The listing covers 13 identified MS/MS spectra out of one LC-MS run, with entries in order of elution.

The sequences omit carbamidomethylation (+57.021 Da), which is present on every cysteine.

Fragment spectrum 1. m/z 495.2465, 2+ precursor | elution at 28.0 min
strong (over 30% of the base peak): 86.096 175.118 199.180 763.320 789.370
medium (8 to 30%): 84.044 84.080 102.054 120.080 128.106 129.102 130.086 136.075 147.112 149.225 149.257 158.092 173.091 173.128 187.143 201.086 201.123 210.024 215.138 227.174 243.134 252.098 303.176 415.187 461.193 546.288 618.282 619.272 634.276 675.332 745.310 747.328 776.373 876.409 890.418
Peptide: LSNEELER
Confidence in the match: fairly confident
Also possible: VTGLEEGER (doubtful)
Different peptides fit this precursor.
Modifications: none; Molecular formula: C40H68N12O17
Ion assignments for the first candidate:
- imm(L/I), 86.096
- y1, 175.118
- y6, 789.370
- y7, 876.409
- a2, 173.128
- b2, 201.123
- imm(E), 102.054
- imm(E-H2O), 84.044
- y5, 675.332
- y4, 546.288
- y1-NH3, 158.092

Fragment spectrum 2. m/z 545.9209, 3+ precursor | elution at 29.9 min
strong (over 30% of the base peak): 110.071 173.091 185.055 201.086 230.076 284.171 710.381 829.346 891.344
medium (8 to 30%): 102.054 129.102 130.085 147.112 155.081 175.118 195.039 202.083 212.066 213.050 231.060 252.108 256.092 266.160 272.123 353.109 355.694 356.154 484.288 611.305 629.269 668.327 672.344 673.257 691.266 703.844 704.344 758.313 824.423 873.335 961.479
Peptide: DNANLM(+15.99)HNPESIHK
Confidence in the match: confident
Modifications: oxidation on M6; Molecular formula: C67H106N22O24S
Ion assignments:
- y6, 710.381
- b2, 230.076
- imm(H), 110.071
- y2, 284.171
- y12^2+ isotope, 704.344
- y12^2+, 703.844
- y1-H2O, 129.102
- y2-H2O, 266.160
- y7, 824.423
- y4, 484.288
- y1, 147.112
- y11^2+, 668.327
- y6^2+, 355.694
- b2-H2O, 212.066
- y8, 961.479
- b2-NH3, 213.050
- y10^2+, 611.305
- y1-NH3, 130.085
- a2, 202.083
- imm(E), 102.054

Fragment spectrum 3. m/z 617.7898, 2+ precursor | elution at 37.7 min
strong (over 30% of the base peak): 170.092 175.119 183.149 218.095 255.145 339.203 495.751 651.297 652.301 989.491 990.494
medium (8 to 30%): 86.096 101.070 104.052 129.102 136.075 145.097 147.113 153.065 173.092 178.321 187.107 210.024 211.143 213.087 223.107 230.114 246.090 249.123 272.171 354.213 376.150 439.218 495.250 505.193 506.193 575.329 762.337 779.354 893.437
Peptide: NMPLQPDYEK
Confidence in the match: confident
Modifications: none; Molecular formula: C54H83N13O18S
Ion assignments:
- y5, 651.297
- a2, 218.095
- int. PLQ, 339.203
- y8, 989.491
- y8^2+, 495.250
- imm(Y), 136.075
- y1-H2O, 129.102
- y3, 439.218
- y1, 147.113
- imm(L/I), 86.096
- b2, 246.090
- y6, 779.354
- imm(M), 104.052
- int. PDYE, 505.193
- imm(Q), 101.070
- int. PDY, 376.150

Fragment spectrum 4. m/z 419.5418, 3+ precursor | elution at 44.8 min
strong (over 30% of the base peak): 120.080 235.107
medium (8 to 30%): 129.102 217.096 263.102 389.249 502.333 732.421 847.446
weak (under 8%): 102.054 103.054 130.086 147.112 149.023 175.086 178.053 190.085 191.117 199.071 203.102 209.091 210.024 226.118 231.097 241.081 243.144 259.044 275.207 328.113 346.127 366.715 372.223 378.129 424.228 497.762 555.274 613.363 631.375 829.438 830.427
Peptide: FDFDTEINKK
Confidence in the match: confident
Modifications: none; Molecular formula: C57H85N13O19
Ion assignments:
- imm(F), 120.080
- a2, 235.107
- b2, 263.102
- y7, 847.446
- y3, 389.249
- y6, 732.421
- y1-H2O, 129.102
- y4, 502.333
- int. NK, 243.144
- y2, 275.207
- y5, 631.375
- y9^2+, 555.274
- y8^2+, 497.762
- y1, 147.112
- y6^2+, 366.715
- y3-NH3, 372.223
- y5-H2O, 613.363
- y7^2+, 424.228
- int. TE, 231.097
- y7-H2O, 829.438
- int. DFD, 378.129
- y7-NH3, 830.427
- imm(E), 102.054
- y1-NH3, 130.086
- int. TE-CO, 203.102

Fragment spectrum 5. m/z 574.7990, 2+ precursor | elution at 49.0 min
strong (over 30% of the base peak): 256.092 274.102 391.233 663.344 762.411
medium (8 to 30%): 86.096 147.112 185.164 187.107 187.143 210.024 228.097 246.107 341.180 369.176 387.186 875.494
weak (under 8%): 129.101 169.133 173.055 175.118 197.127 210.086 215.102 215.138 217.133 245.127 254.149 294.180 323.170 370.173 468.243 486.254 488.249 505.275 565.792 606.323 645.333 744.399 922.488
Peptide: DGTLVGTNPFK
Confidence in the match: confident
Modifications: none; Molecular formula: C51H81N13O17
Ion assignments:
- y6, 663.344
- y7, 762.411
- b3, 274.102
- y3, 391.233
- b3-H2O, 256.092
- b4-H2O, 369.176
- y8, 875.494
- b4, 387.186
- imm(L/I), 86.096
- a3, 246.107
- int. TL-CO, 187.143
- y1, 147.112
- y5, 606.323
- y4, 505.275
- y6-H2O, 645.333
- y2, 294.180
- int. PF, 245.127
- b5-H2O, 468.243
- y1-H2O, 129.101
- int. GTNP, 370.173
- prec-H2O^2+, 565.792
- y6-H2O^2+, 323.170
- int. PF-CO, 217.133
- b2, 173.055
- int. TL-H2O, 197.127
- int. TL, 215.138
- b5, 486.254
- y7-H2O, 744.399
- y4-NH3, 488.249

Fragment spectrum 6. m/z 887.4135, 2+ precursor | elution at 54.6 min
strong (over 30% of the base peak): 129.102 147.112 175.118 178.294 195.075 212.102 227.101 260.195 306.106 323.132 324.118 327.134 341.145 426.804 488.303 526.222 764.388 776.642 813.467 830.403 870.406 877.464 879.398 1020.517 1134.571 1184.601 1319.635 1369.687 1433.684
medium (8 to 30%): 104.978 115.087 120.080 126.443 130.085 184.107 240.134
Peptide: NPENVNNEVM(+15.99)EDLLK
Confidence in the match: confident
Modifications: oxidation on M10; Molecular formula: C73H120N20O29S
Ion assignments:
- b3, 341.145
- b3-NH3, 324.118
- y2, 260.195
- b2-NH3, 195.075
- b2, 212.102
- y4, 488.303
- y14^2+, 830.403
- y11, 1319.635
- y12, 1433.684
- y6, 764.388
- b3-H2O, 323.132
- y1-H2O, 129.102
- y12-CH4SO, 1369.687
- y1, 147.112
- int. PE, 227.101
- a2, 184.107
- y1-NH3, 130.085

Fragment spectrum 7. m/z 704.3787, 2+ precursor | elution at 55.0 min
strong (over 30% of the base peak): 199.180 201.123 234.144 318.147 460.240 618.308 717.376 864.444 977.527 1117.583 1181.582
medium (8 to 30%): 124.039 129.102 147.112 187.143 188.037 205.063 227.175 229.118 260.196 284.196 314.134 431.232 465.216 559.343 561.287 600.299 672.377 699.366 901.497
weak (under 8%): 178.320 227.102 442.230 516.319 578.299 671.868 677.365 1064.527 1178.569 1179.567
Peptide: IIGM(+15.99)LFVGTPESK
Confidence in the match: confident
Modifications: oxidation on M4; Molecular formula: C64H106N14O19S
Ion assignments:
- a2, 199.180
- y4, 460.240
- y11, 1181.582
- y8, 864.444
- y6, 618.308
- y7, 717.376
- y9, 977.527
- y11-CH4SO, 1117.583
- int. IGM(+15.99), 318.147
- y2, 234.144
- b4, 431.232
- b2, 227.175
- b3, 284.196
- int. GM(+15.99), 205.063
- prec-CH4SO^2+, 672.377
- y1, 147.112
- y6-H2O, 600.299
- y5, 561.287
- y1-H2O, 129.102
- int. GM(+15.99)LF, 465.216
- y7-H2O, 699.366
- int. PES, 314.134
- y4-H2O, 442.230
- int. PE, 227.102

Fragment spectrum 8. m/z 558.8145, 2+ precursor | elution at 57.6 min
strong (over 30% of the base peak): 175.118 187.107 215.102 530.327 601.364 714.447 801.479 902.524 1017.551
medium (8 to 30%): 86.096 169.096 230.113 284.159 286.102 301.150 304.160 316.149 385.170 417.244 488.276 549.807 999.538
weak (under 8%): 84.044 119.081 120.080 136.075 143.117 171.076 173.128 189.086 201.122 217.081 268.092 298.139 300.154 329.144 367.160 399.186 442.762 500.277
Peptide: VDTSLALLER
Confidence in the match: confident
Modifications: none; Molecular formula: C48H85N13O17
Ion assignments:
- y5, 601.364
- y8, 902.524
- y6, 714.447
- y7, 801.479
- y9, 1017.551
- b2, 215.102
- y4, 530.327
- a2, 187.107
- y1, 175.118
- imm(L/I), 86.096
- y3, 417.244
- y9-H2O, 999.538
- b3, 316.149
- prec-H2O^2+, 549.807
- y2, 304.160
- b4-H2O, 385.170
- int. TS, 189.086
- int. TS-H2O, 171.076
- imm(E-H2O), 84.044
- y8-H2O^2+, 442.762
- int. SL-CO, 173.128
- int. DT, 217.081
- int. SL, 201.122
- y9-H2O^2+, 500.277
- b3-H2O, 298.139

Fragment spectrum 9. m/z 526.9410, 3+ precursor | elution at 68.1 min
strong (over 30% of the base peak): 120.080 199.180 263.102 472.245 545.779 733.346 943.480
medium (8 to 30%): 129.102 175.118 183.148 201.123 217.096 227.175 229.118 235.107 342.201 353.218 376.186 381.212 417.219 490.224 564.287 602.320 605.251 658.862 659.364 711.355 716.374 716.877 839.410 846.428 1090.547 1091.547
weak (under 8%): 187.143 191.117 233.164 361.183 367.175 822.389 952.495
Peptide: FDLIFPIKDEADR
Confidence in the match: confident
Modifications: none; Molecular formula: C73H111N17O22
Ion assignments:
- imm(F), 120.080
- y8, 943.480
- y8^2+, 472.245
- y9^2+, 545.779
- y6, 733.346
- b2, 263.102
- int. LI-CO, 199.180
- a2, 235.107
- y11^2+ isotope, 659.364
- y5, 605.251
- y1, 175.118
- y12^2+ isotope, 716.877
- y11^2+, 658.862
- int. LI, 227.175
- y12^2+, 716.374
- y9 isotope, 1091.547
- y7, 846.428
- y4, 490.224
- y9, 1090.547
- int. DL, 229.118
- int. DL-CO, 201.123
- b3, 376.186
- int. DLI, 342.201
- y10^2+, 602.320
- y6^2+, 367.175
- y3, 361.183

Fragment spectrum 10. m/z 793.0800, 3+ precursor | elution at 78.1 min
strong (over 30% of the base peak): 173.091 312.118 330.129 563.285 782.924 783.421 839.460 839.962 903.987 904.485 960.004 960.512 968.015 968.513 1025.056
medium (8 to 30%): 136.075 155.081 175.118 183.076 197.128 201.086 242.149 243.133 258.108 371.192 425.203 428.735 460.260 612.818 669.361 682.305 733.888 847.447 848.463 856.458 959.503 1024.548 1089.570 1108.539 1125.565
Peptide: EAELQEIVQLVGPDALPDRER
Confidence in the match: confident
Modifications: none; Molecular formula: C102H169N29O36
Ion assignments:
- y15^2+ isotope, 839.962
- y10^2+, 563.285
- y17-NH3^2+ 2nd isotope, 960.512
- b3, 330.129
- y15^2+, 839.460
- y14^2+, 782.924
- y16^2+, 903.987
- b3-H2O, 312.118
- y17-NH3^2+ isotope, 960.004
- a2, 173.091
- y17^2+, 968.015
- b2, 201.086
- b2-H2O, 183.076
- y7, 856.458
- y7^2+, 428.735
- y1, 175.118
- y3, 460.260
- y12^2+, 669.361
- int. ELQ, 371.192
- y17-NH3^2+, 959.503
- y11^2+, 612.818
- int. GP, 155.081
- y10-NH3, 1108.539
- int. QE, 258.108
- int. LQ, 242.149
- int. EL, 243.133
- b4-H2O, 425.203
- b6-H2O, 682.305
- y10, 1125.565

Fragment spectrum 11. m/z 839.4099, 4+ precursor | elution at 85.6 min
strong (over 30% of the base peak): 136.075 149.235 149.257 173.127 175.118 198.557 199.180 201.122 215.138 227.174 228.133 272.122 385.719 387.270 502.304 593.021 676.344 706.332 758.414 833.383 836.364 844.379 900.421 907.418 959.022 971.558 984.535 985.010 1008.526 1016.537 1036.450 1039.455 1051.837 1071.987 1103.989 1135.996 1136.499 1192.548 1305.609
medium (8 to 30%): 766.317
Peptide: LLQFIVQELENNNLRPM(+15.99)SYEACCEIVR
Confidence in the match: fairly confident
Modifications: oxidation on M17; Molecular formula: C144H232N40O46S3
Ion assignments:
- y1, 175.118
- y18^2+ isotope, 1136.499
- y5, 676.344
- a2, 199.180
- y19^2+, 1192.548
- y18^2+, 1135.996
- b2, 227.174
- y3, 387.270
- y7, 907.418
- y14^2+, 900.421
- b4, 502.304
- y6, 836.364
- b8, 971.558
- imm(Y), 136.075
- y8, 1036.450

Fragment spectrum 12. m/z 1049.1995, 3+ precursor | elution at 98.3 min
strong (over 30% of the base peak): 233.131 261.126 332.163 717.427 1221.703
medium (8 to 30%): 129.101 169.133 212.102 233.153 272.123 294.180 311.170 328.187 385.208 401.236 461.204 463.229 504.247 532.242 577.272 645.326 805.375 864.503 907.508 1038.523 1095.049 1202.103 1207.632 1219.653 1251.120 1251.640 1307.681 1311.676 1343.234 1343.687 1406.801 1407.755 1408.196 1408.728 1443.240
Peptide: M(+15.99)IAEALVDVLM(+15.99)DGDAYGKPFLFPNVIFK
Confidence in the match: fairly confident
Modifications: oxidation on M1 and oxidation on M11; Molecular formula: C147H225N31O41S2
Ion assignments:
- a2, 233.131
- y10, 1221.703
- b3, 332.163
- b2, 261.126
- y6, 717.427
- b5, 532.242
- y26^2+, 1443.240
- y23^2+, 1307.681
- int. AEA, 272.123
- int. PN, 212.102
- y7, 864.503
- int. PNV, 311.170
- b4, 461.204
- y2, 294.180
- a5, 504.247
- int. IAEA, 385.208
- y1-H2O, 129.101
- b6, 645.326
- int. LVD, 328.187

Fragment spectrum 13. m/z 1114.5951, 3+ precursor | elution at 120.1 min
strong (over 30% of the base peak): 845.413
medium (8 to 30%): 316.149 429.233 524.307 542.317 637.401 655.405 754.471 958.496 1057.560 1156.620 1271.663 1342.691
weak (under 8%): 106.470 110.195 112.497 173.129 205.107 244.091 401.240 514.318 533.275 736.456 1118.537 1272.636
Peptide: SLDLLIVQDIFLTETAQVADVVLPGASWAEK
Confidence in the match: fairly confident
Modifications: none; Molecular formula: C153H245N35O48
Ion assignments:
- y8, 845.413
- b5, 542.317
- y13, 1342.691
- b4, 429.233
- y9, 958.496
- y10, 1057.560
- b3, 316.149
- y12, 1271.663
- b5-H2O, 524.307
- b6, 655.405
- b7, 754.471
- y11, 1156.620
- b6-H2O, 637.401
- a4, 401.240
- b7-H2O, 736.456
- int. QD, 244.091
- a5, 514.318
- y4, 533.275
- a2, 173.129

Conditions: The sample originates from Methanococcus maripaludis. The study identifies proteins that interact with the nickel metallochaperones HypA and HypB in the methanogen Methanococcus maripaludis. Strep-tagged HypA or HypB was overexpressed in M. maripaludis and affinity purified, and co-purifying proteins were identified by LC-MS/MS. Conditions of this sample: material: Strep-Tactin affinity-purified protein complexes. The digest was prepared with trypsin. Spectra were acquired on Orbitrap Fusion Lumos.